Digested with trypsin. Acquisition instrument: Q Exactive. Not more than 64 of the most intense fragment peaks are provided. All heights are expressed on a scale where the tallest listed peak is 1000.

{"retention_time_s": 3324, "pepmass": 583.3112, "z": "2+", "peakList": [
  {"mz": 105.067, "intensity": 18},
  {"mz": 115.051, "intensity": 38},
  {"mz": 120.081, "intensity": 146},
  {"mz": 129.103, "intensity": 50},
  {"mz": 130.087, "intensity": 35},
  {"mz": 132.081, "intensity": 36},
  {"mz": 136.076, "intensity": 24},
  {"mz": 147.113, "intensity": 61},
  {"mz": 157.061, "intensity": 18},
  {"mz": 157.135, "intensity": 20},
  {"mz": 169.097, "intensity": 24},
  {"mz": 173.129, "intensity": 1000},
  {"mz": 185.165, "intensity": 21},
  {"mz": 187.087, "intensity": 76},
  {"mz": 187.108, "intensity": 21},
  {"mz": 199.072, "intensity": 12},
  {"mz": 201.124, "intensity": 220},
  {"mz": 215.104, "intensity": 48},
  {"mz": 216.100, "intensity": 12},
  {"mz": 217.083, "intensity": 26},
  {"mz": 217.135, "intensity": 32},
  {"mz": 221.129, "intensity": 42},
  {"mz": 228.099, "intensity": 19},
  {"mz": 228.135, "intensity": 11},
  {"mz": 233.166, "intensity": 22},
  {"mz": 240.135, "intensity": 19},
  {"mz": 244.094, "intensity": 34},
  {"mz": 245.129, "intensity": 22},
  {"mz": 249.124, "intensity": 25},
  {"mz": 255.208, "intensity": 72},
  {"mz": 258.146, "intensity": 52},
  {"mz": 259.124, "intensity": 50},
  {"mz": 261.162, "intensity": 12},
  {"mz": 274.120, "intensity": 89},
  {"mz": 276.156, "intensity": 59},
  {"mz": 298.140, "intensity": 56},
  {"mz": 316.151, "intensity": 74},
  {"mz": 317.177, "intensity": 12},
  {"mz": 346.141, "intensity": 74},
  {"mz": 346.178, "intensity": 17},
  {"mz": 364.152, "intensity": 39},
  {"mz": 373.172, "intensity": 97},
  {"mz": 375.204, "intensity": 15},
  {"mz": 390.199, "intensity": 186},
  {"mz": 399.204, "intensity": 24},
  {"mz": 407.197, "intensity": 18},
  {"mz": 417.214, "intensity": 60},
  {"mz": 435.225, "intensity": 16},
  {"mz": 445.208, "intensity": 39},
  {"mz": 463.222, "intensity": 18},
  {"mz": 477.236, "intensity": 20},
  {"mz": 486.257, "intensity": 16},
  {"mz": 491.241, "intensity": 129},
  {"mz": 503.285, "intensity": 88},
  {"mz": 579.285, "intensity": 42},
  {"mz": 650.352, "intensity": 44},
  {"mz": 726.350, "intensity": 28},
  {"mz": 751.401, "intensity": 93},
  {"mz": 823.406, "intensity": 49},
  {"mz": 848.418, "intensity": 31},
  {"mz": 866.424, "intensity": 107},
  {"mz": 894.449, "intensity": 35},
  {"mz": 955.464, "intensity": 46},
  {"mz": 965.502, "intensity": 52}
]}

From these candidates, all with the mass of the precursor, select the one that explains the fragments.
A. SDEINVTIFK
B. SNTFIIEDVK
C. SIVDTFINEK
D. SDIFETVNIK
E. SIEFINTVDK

Answer: C, SIVDTFINEK. Matched b and y ions: 1 for A, 1 for B, 9 for C, 3 for D and 4 for E.

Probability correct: 99%
Assignments:
immonium F: 120.081
y1-H2O: 129.103
y1-NH3: 130.087
y1: 147.113
a2: 173.129
VD-CO internal: 187.108
DT-H2O internal: 199.072
b2: 201.124
VD internal: 215.104
NE-CO internal: 216.100
DT internal: 217.083
TF-CO internal: 221.129
IN internal: 228.135
FI-CO internal: 233.166
NE internal: 244.094
TF internal: 249.124
y2-H2O: 258.146
FI internal: 261.162
y2: 276.156
VDT-H2O internal: 298.140
VDT internal: 316.151
DTF-H2O internal: 346.141
DTF internal: 364.152
y3-NH3: 373.172
FIN internal: 375.204
y3: 390.199
VDTF internal: 463.222
DTFI internal: 477.236
y4-NH3: 486.257
y4: 503.285
y5: 650.352
y6: 751.401
y7-H2O: 848.418
y7: 866.424
y8: 965.502
Probably mixed in: SWAPFTAMEK, charge 2, m/z 584.28; its peaks: b2 274.120, y3 407.197, y5 579.285, y6 726.350, y7 823.406